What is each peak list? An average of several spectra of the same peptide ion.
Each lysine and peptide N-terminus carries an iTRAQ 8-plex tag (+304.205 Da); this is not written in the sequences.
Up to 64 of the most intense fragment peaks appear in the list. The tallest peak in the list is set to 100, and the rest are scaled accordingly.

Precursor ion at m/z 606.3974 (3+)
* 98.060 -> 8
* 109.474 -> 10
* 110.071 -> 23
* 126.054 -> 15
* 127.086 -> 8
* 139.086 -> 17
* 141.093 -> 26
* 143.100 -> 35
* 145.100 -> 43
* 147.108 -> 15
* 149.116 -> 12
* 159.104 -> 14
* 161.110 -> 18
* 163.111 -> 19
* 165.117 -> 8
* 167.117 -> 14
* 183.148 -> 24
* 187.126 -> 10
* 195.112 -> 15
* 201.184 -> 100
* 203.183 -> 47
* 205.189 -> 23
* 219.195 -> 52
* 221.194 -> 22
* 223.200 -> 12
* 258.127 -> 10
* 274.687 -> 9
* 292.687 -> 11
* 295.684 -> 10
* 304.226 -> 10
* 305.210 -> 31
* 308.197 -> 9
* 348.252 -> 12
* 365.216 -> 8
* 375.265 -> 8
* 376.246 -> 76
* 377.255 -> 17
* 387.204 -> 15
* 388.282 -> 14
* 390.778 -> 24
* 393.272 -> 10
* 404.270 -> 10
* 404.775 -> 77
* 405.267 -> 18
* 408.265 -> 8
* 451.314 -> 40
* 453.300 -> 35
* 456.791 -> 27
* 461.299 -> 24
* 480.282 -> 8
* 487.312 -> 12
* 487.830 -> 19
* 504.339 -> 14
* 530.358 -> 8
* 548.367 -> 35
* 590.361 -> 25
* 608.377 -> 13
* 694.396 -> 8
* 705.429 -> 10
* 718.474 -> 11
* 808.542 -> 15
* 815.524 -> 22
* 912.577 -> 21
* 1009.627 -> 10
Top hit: AKPPPIGPK
ID confidence: 99%
Modifications: only the fixed ones | Molecular formula: C64[13C]21H145N20[15N]3O19 | Intensity explained: 35% | Cleavages seen: 7 of 8 | From protein: Photosystem I reaction center subunit IV B, chloroplastic (PSAE2, Q9S714) | Taxon: Arabidopsis thaliana
What each peak is:
* 274.687 = y_2++
* 305.210 = whole tag
* 308.197 = internal-PPI
* 348.252 = a_1
* 365.216 = internal-PPIG
* 376.246 = b_1
* 377.255 = b_1 iso1
* 404.775 = b_2++
* 408.265 = y_5++
* 451.314 = y_1
* 453.300 = b_3++
* 456.791 = y_6++
* 530.358 = y_2-H2O
* 548.367 = y_2
* 718.474 = y_4
* 808.542 = b_2
* 815.524 = y_5
* 912.577 = y_6
* 1009.627 = y_7

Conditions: Material from Arabidopsis thaliana was analysed. How were the ions fragmented? By HCD.